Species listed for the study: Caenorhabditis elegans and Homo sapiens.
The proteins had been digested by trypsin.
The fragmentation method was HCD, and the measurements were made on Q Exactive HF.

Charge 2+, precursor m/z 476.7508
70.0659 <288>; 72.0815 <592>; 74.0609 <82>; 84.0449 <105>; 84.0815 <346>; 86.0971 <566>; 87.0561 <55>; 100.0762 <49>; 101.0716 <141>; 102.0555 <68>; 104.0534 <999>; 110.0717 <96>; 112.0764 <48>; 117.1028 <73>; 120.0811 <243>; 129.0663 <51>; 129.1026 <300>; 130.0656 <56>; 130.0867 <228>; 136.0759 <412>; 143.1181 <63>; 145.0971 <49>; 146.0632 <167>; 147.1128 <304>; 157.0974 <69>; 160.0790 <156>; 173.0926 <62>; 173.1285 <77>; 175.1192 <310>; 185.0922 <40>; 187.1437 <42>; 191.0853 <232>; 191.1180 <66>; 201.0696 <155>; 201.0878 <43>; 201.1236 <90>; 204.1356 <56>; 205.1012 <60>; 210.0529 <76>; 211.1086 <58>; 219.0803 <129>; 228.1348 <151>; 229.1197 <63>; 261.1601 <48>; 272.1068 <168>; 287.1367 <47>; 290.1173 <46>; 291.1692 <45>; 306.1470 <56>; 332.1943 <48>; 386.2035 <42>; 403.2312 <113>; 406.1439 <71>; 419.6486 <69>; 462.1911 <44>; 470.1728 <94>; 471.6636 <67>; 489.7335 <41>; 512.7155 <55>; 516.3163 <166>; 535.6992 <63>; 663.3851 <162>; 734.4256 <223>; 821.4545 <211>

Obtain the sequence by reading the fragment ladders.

Since the precursor at m/z 476.7508 has charge 2+, its neutral mass is 951.487 Da.

From the C-terminus, the y series, with water plus one proton (19.018) as its origin:
y1 175.1192: +156.1014 = R
y3 403.2312: +228.1120 = maybe D + L/I, or E + V, or M + P; order not shown
y4 516.3163: +113.0851 = L/I
y5 663.3851: +147.0688 = F
y6 734.4256: +71.0405 = A
y7 821.4545: +87.0289 = S
Going from the last y ion to the whole peptide (MH+): 131.04 = M

Here is the b series, read from the N-terminus and starting from a proton (1.007):
b2 219.0803: +218.0730 = maybe A + M(+15.99), or M + S; order not shown
b3 290.1173: +71.0370 = A

These singly charged ions give only part of the sequence: MSAFL[228.1120 Da]R. Each L may be isoleucine.

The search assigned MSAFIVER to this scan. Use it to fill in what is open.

VE accounts for the 228.1120 gap (calc. 228.111).
Its calculated mass is 951.485 Da, and the precursor gives 951.487.

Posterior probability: 99%
Peak assignments:
mz,ion
72.0815,imm V
84.0449,imm E-H2O
86.0971,imm L/I
102.0555,imm E
104.0534,imm M
120.0811,imm F
175.1192,y1
191.0853,a2
201.0696,b2-H2O
201.1236,VE-CO internal
211.1086,VE-H2O internal
219.0803,b2
229.1197,VE internal
261.1601,FI internal
272.1068,b3-H2O
287.1367,y2-NH3
290.1173,b3
306.1470,SAF internal
332.1943,y5 2+
386.2035,y3-NH3
403.2312,y3
516.3163,y4
663.3851,y5
734.4256,y6
821.4545,y7